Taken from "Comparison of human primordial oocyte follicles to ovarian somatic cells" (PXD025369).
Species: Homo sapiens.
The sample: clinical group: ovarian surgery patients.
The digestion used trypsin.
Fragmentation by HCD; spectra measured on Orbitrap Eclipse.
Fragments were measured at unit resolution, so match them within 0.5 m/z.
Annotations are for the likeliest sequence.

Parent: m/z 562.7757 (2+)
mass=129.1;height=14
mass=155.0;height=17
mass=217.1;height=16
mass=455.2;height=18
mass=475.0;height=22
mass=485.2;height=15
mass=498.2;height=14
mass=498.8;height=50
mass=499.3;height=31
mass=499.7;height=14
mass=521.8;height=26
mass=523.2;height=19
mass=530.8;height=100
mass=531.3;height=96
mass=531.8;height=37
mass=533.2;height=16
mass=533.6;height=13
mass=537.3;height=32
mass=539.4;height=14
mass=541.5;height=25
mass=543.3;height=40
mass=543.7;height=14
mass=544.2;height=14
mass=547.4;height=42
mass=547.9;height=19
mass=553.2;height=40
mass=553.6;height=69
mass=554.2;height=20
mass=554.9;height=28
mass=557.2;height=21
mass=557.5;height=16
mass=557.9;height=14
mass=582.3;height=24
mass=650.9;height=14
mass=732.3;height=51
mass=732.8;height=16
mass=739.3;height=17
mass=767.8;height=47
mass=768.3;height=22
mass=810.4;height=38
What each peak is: y(8)^2+ 498.2, y(1)-18 129.1, precursor-18^2+ 553.6
Peptide: ERLM[Oxidation]DVM[Oxidation]AK
Probability correct: 60%
Not ruled out: other (40%)